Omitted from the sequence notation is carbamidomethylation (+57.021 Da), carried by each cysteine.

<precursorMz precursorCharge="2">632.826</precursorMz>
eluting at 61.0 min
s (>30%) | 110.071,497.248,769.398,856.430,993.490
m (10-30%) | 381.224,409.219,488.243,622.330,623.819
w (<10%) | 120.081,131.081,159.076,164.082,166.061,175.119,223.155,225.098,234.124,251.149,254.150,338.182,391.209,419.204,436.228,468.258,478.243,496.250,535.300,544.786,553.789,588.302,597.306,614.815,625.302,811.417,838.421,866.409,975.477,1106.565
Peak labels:
ion	m/z
y(1) +R	175.12
y(3) +NF	436.23
y(4) +V	535.30
y(5) +S	622.33
y(6) +F	769.40
y(7) +S	856.43
y(8) +H	993.49
y(8)²⁺	497.25
y(9) +I	1106.57
y(9)²⁺	553.79
y(10)²⁺ +S	597.31
b(2) +AS	159.08
b(4) +IH	409.22
b(5) +S	496.25
y(3)-NH3	419.20
y(7)-H2O	838.42
y(8)-H2O	975.48
y(8)-H2O²⁺	488.24
y(9)-H2O²⁺	544.79
y(10)-H2O²⁺	588.30
b(3)-H2O	254.15
b(4)-H2O	391.21
b(5)-H2O	478.24
a(2)	131.08
a(4)	381.22
a(5)	468.26
parent-H2O²⁺	623.82
IH-CO internal	223.16
HS internal	225.10
IH internal	251.15
SIH internal	338.18
imm. H	110.07
imm. F	120.08
Leading candidate: ASIHSFSVNFR (99%)
Source protein: Bone marrow proteoglycan (Prg2, Q63189)
Neutral mass: 1263.637 Da
Peptide ends: one end was not made by the enzyme
Order not fixed by the main ion series: N9-F10

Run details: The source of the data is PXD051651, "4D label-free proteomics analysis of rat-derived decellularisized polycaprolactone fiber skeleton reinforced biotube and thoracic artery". The biological material was derived from Rattus norvegicus. Experimental condition: material: decellularized polycaprolactone fiber reinforced biotube. Digestion of the proteins employed trypsin. The mass spectrometer used was Orbitrap Fusion, with HCD as the fragmentation method.